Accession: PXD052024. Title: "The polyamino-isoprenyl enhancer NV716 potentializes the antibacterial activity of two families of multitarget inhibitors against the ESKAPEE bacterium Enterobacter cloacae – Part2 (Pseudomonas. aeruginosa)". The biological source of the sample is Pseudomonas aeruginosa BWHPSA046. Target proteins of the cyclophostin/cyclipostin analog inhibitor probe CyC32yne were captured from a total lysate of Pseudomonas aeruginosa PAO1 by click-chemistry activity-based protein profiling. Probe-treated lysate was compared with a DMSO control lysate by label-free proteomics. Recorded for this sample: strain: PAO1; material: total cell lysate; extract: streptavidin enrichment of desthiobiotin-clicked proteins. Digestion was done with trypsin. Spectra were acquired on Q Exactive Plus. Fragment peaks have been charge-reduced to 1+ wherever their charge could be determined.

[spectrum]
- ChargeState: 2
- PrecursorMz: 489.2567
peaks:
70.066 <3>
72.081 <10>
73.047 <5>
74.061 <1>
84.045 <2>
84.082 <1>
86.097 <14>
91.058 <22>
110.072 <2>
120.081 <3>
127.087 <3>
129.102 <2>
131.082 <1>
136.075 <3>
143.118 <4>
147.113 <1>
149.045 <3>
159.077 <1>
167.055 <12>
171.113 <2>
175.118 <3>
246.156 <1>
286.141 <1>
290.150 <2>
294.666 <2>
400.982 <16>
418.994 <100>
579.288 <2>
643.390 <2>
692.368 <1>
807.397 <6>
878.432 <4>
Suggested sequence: VADLFE(cam)AR
Match confidence: 75%
Runners-up: something else - 25%
Fragment assignments:
imm V: 72.081
imm L/I: 86.097
imm F: 120.081
a2: 143.118
b2: 171.113
y1: 175.118
y2: 246.156
b3: 286.141
y4++: 290.150
y4: 579.288
y5: 692.368
y6: 807.397
y7: 878.432